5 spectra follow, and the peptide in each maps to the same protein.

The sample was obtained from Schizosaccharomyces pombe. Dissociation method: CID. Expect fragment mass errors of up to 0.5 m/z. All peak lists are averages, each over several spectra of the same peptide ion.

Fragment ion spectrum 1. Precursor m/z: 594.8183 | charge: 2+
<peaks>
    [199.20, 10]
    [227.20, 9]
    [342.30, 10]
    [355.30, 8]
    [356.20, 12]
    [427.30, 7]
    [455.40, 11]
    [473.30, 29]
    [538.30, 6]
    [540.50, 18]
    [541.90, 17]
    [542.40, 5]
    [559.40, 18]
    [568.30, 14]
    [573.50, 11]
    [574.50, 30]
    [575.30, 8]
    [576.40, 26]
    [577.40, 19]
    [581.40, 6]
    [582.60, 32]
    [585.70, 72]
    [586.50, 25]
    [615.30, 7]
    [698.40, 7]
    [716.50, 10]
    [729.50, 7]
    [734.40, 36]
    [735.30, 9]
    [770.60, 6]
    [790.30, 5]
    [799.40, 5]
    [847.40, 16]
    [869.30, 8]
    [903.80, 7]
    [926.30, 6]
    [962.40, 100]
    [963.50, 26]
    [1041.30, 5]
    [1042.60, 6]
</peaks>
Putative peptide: IIDLC[Carbamidomethyl]TPTQK, probability 0.99
Explained peaks: {"199.20": "a2", "227.20": "b2", "342.30": "b3", "427.30": "a4", "455.40": "b4", "473.30": "y4", "538.30": "y9++", "574.50": "y5", "585.70": "p-H2O++", "615.30": "b5", "698.40": "b6-H2O", "716.50": "b6", "734.40": "y6", "735.30": "y6 isotope", "847.40": "y7", "962.40": "y8", "963.50": "y8 isotope", "1042.60": "b9"}

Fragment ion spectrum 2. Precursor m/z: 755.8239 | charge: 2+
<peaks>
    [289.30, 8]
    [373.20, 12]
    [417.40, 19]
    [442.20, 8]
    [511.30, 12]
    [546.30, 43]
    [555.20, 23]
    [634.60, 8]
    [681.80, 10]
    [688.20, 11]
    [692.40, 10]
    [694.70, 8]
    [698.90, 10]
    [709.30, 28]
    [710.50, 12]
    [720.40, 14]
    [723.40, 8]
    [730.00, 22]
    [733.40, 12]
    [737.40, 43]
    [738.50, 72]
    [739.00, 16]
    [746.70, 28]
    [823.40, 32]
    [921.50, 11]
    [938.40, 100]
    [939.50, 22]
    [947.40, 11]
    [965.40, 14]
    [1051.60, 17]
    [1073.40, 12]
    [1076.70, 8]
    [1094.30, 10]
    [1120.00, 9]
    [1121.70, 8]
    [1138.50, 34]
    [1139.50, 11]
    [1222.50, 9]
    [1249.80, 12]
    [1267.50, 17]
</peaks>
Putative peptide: DQESIDNYEQNR, probability 0.99
Explained peaks: {"289.30": "y2", "373.20": "b3", "417.40": "y3", "442.20": "b4-H2O", "546.30": "y4", "555.20": "b5-H2O", "634.60": "y10++", "688.20": "b6", "692.40": "y5-NH3", "709.30": "y5", "746.70": "p-H2O++", "823.40": "y6", "938.40": "y7", "939.50": "y7 isotope", "947.40": "b8-H2O", "965.40": "b8", "1051.60": "y8", "1094.30": "b9", "1138.50": "y9", "1139.50": "y9 isotope", "1222.50": "b10", "1267.50": "y10"}

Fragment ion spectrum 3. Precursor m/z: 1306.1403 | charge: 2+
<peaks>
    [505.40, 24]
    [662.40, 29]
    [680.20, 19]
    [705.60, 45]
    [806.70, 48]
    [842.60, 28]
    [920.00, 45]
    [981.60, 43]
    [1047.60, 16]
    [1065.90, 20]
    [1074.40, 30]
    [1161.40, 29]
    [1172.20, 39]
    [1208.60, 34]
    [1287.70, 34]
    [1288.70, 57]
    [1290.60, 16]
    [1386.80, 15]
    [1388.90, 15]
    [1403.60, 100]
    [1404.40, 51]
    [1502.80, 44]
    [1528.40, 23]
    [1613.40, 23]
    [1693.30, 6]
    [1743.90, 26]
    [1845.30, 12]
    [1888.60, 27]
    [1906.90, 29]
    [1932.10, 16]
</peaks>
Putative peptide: DYSDQASTLQVLENQLTSLSAAEK, probability 0.99
Explained peaks: {"505.40": "y5", "662.40": "b6-H2O", "680.20": "b6", "705.60": "y7", "806.70": "y8", "981.60": "b9", "1047.60": "y10", "1065.90": "y20++", "1161.40": "y11", "1208.60": "b11", "1290.60": "y12", "1386.80": "y13-NH3", "1403.60": "y13", "1404.40": "y13 isotope", "1502.80": "y14", "1743.90": "y16", "1845.30": "y17", "1906.90": "b17", "1932.10": "y18"}

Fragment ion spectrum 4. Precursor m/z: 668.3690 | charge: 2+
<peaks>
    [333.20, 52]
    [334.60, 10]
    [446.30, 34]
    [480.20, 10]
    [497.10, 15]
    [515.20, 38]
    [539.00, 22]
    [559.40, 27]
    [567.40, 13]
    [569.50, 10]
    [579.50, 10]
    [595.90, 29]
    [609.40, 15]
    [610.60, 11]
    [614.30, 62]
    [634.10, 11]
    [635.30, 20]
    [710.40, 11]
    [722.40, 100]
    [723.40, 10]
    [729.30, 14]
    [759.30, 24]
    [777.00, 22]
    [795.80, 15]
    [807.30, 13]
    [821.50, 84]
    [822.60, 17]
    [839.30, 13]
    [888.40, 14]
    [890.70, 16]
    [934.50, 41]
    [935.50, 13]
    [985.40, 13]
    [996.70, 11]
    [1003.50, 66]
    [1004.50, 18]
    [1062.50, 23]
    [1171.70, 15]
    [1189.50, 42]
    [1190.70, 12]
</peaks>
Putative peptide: DSAQLVYLLWK, probability 0.99
Explained peaks: {"333.20": "y2", "446.30": "y3", "515.20": "b5", "559.40": "y4", "567.40": "y9++", "614.30": "b6", "722.40": "y5", "723.40": "y5 isotope", "759.30": "b7-H2O", "821.50": "y6", "822.60": "y6 isotope", "934.50": "y7", "935.50": "y7 isotope", "1003.50": "b9", "1004.50": "b9 isotope", "1062.50": "y8", "1189.50": "b10", "1190.70": "b10 isotope"}

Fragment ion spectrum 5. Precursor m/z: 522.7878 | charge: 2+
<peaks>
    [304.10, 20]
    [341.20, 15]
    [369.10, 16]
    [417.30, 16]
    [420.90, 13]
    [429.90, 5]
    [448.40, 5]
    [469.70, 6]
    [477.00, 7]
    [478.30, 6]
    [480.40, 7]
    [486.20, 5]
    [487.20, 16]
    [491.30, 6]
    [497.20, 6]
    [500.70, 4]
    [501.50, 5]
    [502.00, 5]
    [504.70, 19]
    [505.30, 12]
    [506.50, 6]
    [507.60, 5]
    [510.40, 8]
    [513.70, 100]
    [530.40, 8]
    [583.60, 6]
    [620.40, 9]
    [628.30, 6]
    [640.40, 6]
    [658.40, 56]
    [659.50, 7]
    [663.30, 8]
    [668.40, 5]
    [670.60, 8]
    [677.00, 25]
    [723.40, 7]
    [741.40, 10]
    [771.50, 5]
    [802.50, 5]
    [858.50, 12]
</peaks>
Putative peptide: ADSIQLIER, probability 0.99
Explained peaks: {"304.10": "y2", "369.10": "b4-H2O", "417.30": "y3", "420.90": "y7-H2O++", "429.90": "y7++", "487.20": "y8++ or a5", "497.20": "b5-H2O", "513.70": "p-H2O++", "530.40": "y4", "628.30": "b6", "640.40": "y5-H2O", "658.40": "y5", "659.50": "y5 isotope", "723.40": "b7-H2O", "741.40": "b7", "771.50": "y6", "858.50": "y7"}

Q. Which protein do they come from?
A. Structural maintenance of chromosomes protein 1 (psm1, O94383).

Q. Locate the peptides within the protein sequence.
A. DSAQLVYLLWK (227-237), ADSIQLIER (257-265), DYSDQASTLQVLENQLTSLSAAEK (335-358), IIDLCTPTQK (526-535), DQESIDNYEQNR (850-861).

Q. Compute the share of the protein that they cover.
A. The peptides include 66 of the 1228 residues of the protein (5%).